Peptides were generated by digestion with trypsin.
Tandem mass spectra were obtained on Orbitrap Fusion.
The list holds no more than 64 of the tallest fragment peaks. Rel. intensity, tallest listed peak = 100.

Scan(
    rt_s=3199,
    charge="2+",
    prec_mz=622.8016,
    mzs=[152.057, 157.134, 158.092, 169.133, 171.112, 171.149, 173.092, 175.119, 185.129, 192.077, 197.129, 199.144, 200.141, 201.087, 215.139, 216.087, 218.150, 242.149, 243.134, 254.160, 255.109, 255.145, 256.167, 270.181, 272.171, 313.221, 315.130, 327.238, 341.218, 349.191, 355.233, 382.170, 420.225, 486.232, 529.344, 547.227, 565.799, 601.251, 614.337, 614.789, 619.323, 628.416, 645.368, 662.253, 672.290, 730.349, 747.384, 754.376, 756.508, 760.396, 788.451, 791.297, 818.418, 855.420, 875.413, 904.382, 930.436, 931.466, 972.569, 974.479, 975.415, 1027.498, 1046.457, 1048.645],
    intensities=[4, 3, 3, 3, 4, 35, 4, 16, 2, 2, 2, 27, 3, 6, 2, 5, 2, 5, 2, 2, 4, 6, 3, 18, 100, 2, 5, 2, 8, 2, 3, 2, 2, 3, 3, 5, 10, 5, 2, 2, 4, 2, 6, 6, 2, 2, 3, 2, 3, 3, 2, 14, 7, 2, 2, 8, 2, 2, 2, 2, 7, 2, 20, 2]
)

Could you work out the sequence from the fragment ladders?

The precursor sits at m/z 622.8016 with charge 2+, so the neutral mass is 1243.589 Da.

y ions read from the C-terminal end; the starting point is water plus a proton (19.018):
y1 175.119: +156.101 = R
y2 272.171: +97.052 = P
y4 547.227: +275.056 = maybe C(+57.02) + D; order not shown
y5 662.253: +115.026 = D
y6 791.297: +129.044 = E
y7 904.382: +113.085 = L/I
y8 975.415: +71.033 = A
y9 1046.457: +71.042 = A
From the final y ion to the full peptide (MH+): 198.14 = a mass that would fit V + V

b series from the N-terminal end, starting value H+ (1.007):
b2 199.144: +198.137 = a mass that would fit V + V
b3 270.181: +71.037 = A
b4 341.218: +71.037 = A

Sequence with mass gaps: [198.137]AALED[275.056]PR. I and L are not distinguished.

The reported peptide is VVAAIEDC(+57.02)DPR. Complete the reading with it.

198.137 Da is VV, whose residues add up to 198.137.
275.056 Da is C(+57.02)D, whose residues add up to 275.058.
Calculated mass 1243.587 Da; observed 1243.589 Da.

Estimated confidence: secure
Ions assigned: 272.171 = y2, 171.149 = a2, 199.144 = b2, 1046.457 = y9, 270.181 = b3, 175.119 = y1, 791.297 = y6, 904.382 = y7, 341.218 = b4, 975.415 = y8, 662.253 = y5, 255.145 = y2-NH3, 242.149 = int VAA, 547.227 = y4, 171.112 = int VA, 355.233 = int VAAI, 256.167 = int AAI, 158.092 = y1-NH3, 157.134 = int AI-CO, 313.221 = a4, 215.139 = int IE-CO, 185.129 = int AI, 254.160 = y2-H2O, 243.134 = int IE
Further peaks fit a co-eluting peptide: AENLAQAQAMAK, charge 2, m/z 623.32; its peaks: 201.087 = b2, 218.150 = y2, 315.130 = b3, 349.191 = y3, 420.225 = y4, 619.323 = y6, 747.384 = y7, 818.418 = y8